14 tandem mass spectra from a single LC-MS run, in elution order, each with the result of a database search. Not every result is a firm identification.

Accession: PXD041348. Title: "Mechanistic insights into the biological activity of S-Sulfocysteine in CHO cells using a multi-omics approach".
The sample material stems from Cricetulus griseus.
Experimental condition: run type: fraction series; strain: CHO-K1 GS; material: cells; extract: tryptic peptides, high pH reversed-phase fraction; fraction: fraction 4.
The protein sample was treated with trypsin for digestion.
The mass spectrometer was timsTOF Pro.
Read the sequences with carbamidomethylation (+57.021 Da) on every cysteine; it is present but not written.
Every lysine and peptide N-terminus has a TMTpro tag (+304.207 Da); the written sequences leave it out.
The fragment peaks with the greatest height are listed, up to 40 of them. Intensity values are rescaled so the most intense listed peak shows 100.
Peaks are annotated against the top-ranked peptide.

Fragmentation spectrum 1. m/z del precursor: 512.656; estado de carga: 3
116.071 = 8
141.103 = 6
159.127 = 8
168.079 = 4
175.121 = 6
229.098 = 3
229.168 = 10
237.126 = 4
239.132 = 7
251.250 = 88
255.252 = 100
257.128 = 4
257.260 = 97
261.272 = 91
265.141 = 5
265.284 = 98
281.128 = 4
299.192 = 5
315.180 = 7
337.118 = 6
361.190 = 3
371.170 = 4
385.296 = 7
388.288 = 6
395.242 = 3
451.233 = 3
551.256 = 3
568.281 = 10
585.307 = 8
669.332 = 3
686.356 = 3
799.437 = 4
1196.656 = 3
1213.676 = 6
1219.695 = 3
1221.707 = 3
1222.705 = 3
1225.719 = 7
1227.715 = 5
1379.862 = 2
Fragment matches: 568.281: y5-NH3 | 585.307: y5 | 175.121: y1 | 799.437: y7 | 686.356: y6 | 669.332: y6-NH3
Best match: KLTPQGQR
Conf.: 0.90
Formula: C55[13C]14H120N16[15N]4O18
Calculated mass: 1534.9441 Da
Species: Cricetulus griseus

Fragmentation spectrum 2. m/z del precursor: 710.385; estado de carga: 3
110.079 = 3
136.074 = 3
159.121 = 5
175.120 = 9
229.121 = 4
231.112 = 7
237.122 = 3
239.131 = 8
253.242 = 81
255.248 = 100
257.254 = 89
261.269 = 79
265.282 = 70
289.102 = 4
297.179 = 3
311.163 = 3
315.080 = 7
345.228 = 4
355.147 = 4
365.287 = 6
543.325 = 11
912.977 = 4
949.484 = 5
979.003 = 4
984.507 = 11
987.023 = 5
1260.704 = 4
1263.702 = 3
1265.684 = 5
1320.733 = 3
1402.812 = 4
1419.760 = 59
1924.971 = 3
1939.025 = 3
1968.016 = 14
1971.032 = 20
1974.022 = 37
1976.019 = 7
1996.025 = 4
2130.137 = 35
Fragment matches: 543.325: y5 | 175.120: y1 | 1320.733: y9 | 1263.702: y8
Best match: GSLCSGCQKPITGR
Conf.: 0.90
Formula: C76[13C]14H155N23[15N]4O27S2
Calculated mass: 2128.1378 Da

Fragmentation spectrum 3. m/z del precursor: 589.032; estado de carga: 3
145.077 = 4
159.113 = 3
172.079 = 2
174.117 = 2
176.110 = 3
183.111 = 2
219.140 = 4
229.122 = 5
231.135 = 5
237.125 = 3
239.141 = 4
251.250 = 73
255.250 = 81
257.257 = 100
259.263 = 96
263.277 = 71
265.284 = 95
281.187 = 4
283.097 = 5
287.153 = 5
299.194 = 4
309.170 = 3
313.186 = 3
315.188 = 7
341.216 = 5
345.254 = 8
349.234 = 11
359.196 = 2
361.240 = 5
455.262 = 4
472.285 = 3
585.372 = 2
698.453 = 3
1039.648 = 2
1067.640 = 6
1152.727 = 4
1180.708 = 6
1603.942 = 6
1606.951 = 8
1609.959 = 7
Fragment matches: 1067.640: b4 | 1180.708: b5 | 341.216: y6-NH3++ | 455.262: y4-NH3 | 698.453: y6 | 472.285: y4 | 585.372: y5
Best match: NKSELLPTVR
Conf.: 0.90
Formula: C66[13C]14H139N17[15N]4O22
Calculated mass: 1764.0755 Da

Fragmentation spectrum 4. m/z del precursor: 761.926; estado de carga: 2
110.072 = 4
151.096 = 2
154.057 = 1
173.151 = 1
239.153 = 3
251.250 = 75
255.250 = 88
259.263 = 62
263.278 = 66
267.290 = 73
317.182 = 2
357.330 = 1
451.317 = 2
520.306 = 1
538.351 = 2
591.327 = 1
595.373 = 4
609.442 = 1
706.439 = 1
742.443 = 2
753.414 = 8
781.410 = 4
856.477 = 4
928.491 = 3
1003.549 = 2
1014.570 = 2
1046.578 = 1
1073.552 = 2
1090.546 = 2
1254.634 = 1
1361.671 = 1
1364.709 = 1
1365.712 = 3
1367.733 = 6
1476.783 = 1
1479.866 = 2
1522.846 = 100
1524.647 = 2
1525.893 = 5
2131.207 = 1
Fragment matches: 1522.846: precursor | 753.414: precursor-NH3++ | 595.373: y3 | 781.410: b4 | 856.477: y5 | 928.491: b5 | 742.443: y4 | 538.351: y2 | 1003.549: y6 | 451.317: y1 | 520.306: b2
Best match: NTFNFGSK
Conf.: 0.90
Formula: C57[13C]14H109N13[15N]4O19
Calculated mass: 1521.8437 Da

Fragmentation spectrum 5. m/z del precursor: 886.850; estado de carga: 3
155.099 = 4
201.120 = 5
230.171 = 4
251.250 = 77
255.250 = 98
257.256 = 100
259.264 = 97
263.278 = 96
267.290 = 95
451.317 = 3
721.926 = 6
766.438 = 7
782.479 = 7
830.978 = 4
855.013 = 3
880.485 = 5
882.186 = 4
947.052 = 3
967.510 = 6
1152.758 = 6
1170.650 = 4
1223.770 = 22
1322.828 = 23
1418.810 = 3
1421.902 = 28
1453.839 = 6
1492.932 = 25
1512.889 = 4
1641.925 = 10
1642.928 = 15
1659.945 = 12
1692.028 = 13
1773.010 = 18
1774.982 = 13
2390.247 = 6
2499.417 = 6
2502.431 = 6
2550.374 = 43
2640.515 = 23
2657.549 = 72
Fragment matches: 1421.902: b8 | 1492.932: b9 | 1322.828: b7 | 1223.770: b6 | 1692.028: b11 | 782.479: b10++ | 766.438: y3 | 967.510: y5 | 880.485: y4 | 947.052: b13++ | 451.317: y1
Best match: KTNLSAVVAAQSNWEK
Conf.: 0.90
Formula: C100[13C]21H199N25[15N]6O34
Calculated mass: 2657.5322 Da

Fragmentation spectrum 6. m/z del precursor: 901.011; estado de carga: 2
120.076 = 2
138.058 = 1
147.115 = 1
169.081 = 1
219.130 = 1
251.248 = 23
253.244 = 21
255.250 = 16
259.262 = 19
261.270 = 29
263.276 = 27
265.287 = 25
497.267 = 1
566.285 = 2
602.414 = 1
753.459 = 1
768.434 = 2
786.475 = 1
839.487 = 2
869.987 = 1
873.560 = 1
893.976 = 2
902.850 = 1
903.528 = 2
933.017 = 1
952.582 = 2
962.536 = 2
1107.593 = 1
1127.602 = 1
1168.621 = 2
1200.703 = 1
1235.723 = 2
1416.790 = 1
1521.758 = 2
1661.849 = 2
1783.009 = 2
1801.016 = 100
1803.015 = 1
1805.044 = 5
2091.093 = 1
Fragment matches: 1801.016: precursor | 839.487: y5 | 952.582: y6 | 962.536: b6 | 566.285: b2 | 1235.723: y9
Best match: CTPSVISFGPK
Conf.: 0.90
Formula: C69[13C]14H135N15[15N]4O22S
Calculated mass: 1800.0101 Da
Species: Cricetulus griseus

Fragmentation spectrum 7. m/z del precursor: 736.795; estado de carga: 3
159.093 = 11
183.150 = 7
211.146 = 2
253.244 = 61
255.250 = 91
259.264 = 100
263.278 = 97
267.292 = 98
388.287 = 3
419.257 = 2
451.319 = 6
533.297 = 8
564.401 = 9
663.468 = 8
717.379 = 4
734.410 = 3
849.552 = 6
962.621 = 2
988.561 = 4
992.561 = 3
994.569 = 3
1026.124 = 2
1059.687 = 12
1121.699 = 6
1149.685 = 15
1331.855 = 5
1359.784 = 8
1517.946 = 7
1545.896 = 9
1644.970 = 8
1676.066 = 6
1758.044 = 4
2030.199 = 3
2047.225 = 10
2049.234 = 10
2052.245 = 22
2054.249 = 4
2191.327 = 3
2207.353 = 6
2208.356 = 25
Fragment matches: 2208.356: precursor | 1149.685: b5 | 1059.687: y6 | 159.093: immonium W | 564.401: y2 | 1545.896: b8 | 663.468: y3 | 1644.970: b9 | 533.297: b2 | 1676.066: y9 | 451.319: y1 | 849.552: y4 | 717.379: b4 | 1758.044: b10 | 962.621: y5 | 419.257: b1
Best match: NNPSKPLWVIK
Conf.: 0.99
Formula: C85[13C]21H173N19[15N]6O24
Calculated mass: 2207.3612 Da

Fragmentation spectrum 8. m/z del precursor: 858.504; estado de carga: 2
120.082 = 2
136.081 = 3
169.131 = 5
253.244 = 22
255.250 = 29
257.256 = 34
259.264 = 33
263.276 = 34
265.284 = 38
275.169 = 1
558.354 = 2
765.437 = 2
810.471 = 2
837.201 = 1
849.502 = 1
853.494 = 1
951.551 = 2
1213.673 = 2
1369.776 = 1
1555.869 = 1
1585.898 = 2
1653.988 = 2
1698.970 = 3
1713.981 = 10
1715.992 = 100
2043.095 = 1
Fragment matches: 1715.992: precursor | 951.551: b6 | 120.082: immonium F | 765.437: y4 | 558.354: b3 | 849.502: precursor-H2O++
Best match: GPVFFVNAEK
Conf.: 0.60

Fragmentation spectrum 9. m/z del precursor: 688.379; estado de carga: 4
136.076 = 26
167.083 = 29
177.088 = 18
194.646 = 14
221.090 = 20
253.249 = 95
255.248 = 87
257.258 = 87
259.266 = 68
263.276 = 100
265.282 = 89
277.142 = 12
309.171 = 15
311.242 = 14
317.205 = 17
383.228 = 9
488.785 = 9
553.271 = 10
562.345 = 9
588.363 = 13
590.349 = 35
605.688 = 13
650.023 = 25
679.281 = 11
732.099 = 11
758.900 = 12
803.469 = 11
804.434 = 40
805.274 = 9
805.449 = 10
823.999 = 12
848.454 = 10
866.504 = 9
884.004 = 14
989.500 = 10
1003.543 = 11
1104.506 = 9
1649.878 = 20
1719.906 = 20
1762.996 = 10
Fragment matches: 804.434: b5 | 590.349: b3 | 136.076: immonium Y | 1649.878: y10 | 823.999: b10++ | 1762.996: y11 | 989.500: y7 | 562.345: a3 | 1104.506: y8
Best match: GVEVDPSLIKDTWHQVYR
Conf.: 0.90
Formula: C113[13C]14H198N28[15N]4O35
Calculated mass: 2749.5048 Da
Species: Cricetulus griseus

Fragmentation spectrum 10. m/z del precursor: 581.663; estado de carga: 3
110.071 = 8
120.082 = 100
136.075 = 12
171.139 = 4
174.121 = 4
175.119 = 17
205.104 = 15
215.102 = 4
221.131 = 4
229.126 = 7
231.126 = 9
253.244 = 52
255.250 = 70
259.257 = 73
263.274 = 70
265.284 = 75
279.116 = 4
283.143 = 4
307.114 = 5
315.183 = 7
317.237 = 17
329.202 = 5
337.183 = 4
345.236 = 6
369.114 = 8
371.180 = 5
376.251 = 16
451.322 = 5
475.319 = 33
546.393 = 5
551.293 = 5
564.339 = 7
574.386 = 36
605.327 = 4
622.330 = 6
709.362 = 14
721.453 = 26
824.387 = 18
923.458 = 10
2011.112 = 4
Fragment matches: 120.082: immonium F | 574.386: b3 | 475.319: b2 | 721.453: b4 | 824.387: y7 | 175.119: y1 | 376.251: b1 | 709.362: y6 | 923.458: y8 | 622.330: y5 | 546.393: a3 | 551.293: y4
Best match: AVVFVVDSATFQR
Conf.: 0.99
Formula: C74[13C]7H128N18[15N]2O22
Calculated mass: 1741.9688 Da

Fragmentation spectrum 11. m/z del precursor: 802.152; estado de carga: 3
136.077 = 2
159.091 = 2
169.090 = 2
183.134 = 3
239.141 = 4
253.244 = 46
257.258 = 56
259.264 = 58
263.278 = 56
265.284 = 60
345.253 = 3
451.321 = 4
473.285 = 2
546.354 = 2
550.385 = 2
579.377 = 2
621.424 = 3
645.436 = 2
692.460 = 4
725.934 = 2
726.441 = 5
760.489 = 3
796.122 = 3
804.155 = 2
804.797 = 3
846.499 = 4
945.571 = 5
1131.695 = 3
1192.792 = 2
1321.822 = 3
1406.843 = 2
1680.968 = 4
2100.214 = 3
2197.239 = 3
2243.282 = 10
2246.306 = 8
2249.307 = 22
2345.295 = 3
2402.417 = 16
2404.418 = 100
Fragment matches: 945.571: b6 | 451.321: y1 | 846.499: b5 | 692.460: y4 | 1131.695: y8 | 621.424: y3 | 550.385: y2 | 546.354: b2 | 645.436: b3
Best match: LQVSNVLSQPLTQAAVK
Conf.: 0.90
Formula: C95[13C]14H188N24[15N]4O31
Calculated mass: 2403.4346 Da
Species: Cricetulus griseus

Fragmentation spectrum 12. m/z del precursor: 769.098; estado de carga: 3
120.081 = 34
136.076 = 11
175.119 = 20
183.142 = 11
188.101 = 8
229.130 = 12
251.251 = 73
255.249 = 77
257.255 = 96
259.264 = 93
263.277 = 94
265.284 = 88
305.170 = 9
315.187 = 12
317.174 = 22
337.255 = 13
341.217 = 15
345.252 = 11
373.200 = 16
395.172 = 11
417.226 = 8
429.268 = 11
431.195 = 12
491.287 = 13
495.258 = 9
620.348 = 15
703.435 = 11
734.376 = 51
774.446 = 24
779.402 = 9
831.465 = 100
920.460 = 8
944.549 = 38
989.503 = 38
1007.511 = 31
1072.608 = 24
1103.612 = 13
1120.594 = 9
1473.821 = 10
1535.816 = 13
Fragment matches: 831.465: y9 | 734.376: b3 | 944.549: y10 | 989.503: b6-H2O | 1007.511: b6 | 774.446: y8 | 1072.608: y11 | 175.119: y1 | 491.287: b1 | 229.130: y2-NH3 | 1120.594: b7
Best match: WENVSSILQIGGTIIGSAR
Conf.: 0.99
Formula: C96[13C]7H170N26[15N]2O31
Calculated mass: 2304.2762 Da

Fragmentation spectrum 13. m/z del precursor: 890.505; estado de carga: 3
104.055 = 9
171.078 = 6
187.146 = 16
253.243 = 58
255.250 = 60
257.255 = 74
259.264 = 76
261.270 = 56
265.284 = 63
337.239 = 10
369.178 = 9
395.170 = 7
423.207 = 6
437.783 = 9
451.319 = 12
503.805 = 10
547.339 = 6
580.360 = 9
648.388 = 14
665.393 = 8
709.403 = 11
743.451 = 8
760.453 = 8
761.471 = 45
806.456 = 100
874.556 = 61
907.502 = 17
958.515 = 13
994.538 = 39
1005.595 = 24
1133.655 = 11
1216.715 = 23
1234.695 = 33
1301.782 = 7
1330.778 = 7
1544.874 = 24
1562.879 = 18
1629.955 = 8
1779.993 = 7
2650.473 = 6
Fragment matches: 806.456: y4 | 874.556: b5 | 761.471: b4 | 994.538: y6 | 1234.695: b8 | 1544.874: b11-H2O | 1005.595: b6 | 1562.879: b11 | 907.502: y5 | 648.388: b3 | 451.319: y1 | 1133.655: b7 | 709.403: y3 | 580.360: y2 | 547.339: b2
Best match: EITLLMQTLNTLSTPEEK
Conf.: 0.99
Formula: C105[13C]14H203N23[15N]4O38S
Calculated mass: 2668.4854 Da
Species: Cricetulus griseus

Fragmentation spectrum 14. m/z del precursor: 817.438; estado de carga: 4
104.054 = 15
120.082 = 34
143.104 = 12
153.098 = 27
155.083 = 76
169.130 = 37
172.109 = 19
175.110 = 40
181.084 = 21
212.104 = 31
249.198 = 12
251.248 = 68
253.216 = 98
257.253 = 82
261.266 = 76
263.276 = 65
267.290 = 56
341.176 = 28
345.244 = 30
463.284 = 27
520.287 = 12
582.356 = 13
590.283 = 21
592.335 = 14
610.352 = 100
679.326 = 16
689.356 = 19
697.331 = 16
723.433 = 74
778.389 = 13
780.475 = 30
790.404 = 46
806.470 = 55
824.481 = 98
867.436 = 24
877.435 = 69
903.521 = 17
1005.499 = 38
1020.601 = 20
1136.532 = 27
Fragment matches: 610.352: b3 | 824.481: b5 | 155.083: internal PG | 723.433: b4 | 877.435: y8 | 806.470: b5-H2O | 790.404: y7 | 1005.499: y9 | 120.082: immonium F | 212.104: internal PGG | 1136.532: y10 | 463.284: b2 | 590.283: y5 | 1020.601: b7 | 689.356: y6 | 903.521: b6-H2O | 104.054: immonium M | 592.335: b3-H2O | 582.356: a3
Best match: ASFITPVPGGVGPMTVAMLMQSTVESAQR
Conf.: 0.90
Formula: C136[13C]7H237N35[15N]2O43S3
Calculated mass: 3265.6834 Da